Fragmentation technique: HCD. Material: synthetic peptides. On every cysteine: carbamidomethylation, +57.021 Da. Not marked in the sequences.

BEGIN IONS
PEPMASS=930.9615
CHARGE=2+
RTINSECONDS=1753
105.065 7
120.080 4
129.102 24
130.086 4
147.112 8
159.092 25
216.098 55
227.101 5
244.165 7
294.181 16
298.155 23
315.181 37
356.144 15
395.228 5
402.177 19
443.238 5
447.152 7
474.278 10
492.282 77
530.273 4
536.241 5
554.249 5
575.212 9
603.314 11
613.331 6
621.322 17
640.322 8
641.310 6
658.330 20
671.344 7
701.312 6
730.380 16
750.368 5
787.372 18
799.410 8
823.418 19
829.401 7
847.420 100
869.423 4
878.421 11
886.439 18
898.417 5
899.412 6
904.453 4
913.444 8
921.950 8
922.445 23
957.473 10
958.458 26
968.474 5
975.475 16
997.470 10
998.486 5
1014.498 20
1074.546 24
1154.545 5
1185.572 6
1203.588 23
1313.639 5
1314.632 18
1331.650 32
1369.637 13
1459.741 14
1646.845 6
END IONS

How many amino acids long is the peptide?
The peptide is 15 residues long.

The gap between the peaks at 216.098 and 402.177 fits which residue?
Gap of 186.079 observed, consistent with residue mass 186.079 for tryptophan (W).

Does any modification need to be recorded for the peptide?
The answer is no.

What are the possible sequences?
SQWKQEVQPEEPTFK
Posterior probability: 0.99

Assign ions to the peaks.
147.112 -> y1 +K; 294.181 -> y2 +F; 395.228 -> y3 +T; 492.282 -> y4 +P; 621.322 -> y5 +E; 750.368 -> y6 +E; 847.420 -> y7 +P; 975.475 -> y8 +Q; 1074.546 -> y9 +V; 1203.588 -> y10 +E; 1331.650 -> y11 +Q; 1459.741 -> y12 +K; 730.380 -> y12++; 823.418 -> y13++ +W; 216.098 -> b2 +SQ; 402.177 -> b3 +W; 530.273 -> b4 +K; 658.330 -> b5 +Q; 787.372 -> b6 +E; 886.439 -> b7 +V; 1014.498 -> b8 +Q; 1369.637 -> b11 +PEE; 129.102 -> y1-H2O; 130.086 -> y1-NH3; 603.314 -> y5-H2O; 829.401 -> y7-H2O; 957.473 -> y8-H2O; 958.458 -> y8-NH3; 1185.572 -> y10-H2O; 1313.639 -> y11-H2O; 1314.632 -> y11-NH3; 640.322 -> b5-H2O; 641.310 -> b5-NH3; 869.423 -> b7-NH3; 997.470 -> b8-NH3; 921.950 -> precursor-H2O++; 922.445 -> precursor-NH3++; 227.101 -> int PE; 315.181 -> int WK; 356.144 -> int PEE; 443.238 -> int QWK; 554.249 -> int PEEPT; 701.312 -> int PEEPTF; 120.080 -> immonium F; 159.092 -> immonium W

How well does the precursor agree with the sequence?
Against the calculated m/z of 930.9600, the error is +1.6 ppm.